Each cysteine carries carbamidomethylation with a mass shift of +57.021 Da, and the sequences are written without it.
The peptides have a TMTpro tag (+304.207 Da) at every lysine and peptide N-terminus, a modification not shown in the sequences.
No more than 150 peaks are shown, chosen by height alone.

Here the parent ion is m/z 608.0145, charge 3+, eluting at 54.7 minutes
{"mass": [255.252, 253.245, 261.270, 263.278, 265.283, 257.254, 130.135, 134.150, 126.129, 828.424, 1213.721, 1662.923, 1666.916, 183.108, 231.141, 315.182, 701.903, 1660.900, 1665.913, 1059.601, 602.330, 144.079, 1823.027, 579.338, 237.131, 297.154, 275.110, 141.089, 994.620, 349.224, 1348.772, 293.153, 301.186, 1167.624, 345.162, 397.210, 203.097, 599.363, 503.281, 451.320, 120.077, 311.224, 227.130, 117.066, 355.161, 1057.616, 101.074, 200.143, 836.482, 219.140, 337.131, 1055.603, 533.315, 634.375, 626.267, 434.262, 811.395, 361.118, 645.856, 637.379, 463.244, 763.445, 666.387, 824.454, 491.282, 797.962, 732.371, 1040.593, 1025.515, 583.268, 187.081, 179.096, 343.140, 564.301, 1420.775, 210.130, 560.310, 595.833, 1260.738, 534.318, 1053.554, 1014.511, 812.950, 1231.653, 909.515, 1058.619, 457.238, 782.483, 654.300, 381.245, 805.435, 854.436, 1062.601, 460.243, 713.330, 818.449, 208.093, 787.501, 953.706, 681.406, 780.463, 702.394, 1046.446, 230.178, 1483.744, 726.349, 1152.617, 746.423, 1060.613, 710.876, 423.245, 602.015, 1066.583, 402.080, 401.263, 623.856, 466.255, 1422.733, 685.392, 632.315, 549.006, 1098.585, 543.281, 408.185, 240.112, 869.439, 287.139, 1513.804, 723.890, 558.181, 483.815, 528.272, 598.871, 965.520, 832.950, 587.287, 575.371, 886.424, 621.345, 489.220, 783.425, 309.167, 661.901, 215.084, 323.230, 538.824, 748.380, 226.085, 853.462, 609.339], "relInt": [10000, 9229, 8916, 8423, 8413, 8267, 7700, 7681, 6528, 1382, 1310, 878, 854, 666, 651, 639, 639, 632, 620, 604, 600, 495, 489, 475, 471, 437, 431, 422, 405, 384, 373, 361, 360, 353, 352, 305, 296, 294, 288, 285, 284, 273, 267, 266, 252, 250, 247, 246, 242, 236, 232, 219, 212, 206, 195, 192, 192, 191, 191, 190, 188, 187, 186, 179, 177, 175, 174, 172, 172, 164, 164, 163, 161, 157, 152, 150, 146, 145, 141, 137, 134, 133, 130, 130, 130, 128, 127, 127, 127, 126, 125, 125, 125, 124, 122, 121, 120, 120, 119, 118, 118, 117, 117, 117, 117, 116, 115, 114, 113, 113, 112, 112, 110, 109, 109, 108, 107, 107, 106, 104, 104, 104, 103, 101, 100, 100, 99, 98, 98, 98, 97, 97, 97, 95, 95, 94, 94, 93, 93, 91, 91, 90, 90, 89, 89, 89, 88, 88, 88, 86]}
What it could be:
- DAAKPEQVEAR (prob. 0.90)
PTMs: only the fixed ones
Share of listed intensity explained: 25%
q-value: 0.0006
Order taken from the database: P5-E6, V8-A10
Fragment matches: 126.129 [tag reporter]; 130.135 [tag reporter]; 134.150 [tag reporter]; 179.096 [y3-H2O 2+]; 293.153 [y5-NH3 2+]; 457.238 [y4-NH3]; 491.282 [b2]; 602.015 [precursor-H2O 3+]; 602.330 [y5]; 666.387 [y9 2+]; 701.903 [y10 2+]; 811.395 [y7-NH3]; 824.454 [b10 2+]; 828.424 [y7]; 994.620 [b4]; 1260.738 [y8]; 1348.772 [b7]

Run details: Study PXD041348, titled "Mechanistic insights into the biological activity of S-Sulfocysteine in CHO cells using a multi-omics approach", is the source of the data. Taxon: Cricetulus griseus. Conditions of this sample: run type: fraction series; strain: CHO-K1 GS; material: cells; extract: tryptic peptides, high pH reversed-phase fraction; fraction: fraction 1. Peptides were generated by digestion with trypsin. Spectrometer: timsTOF Pro.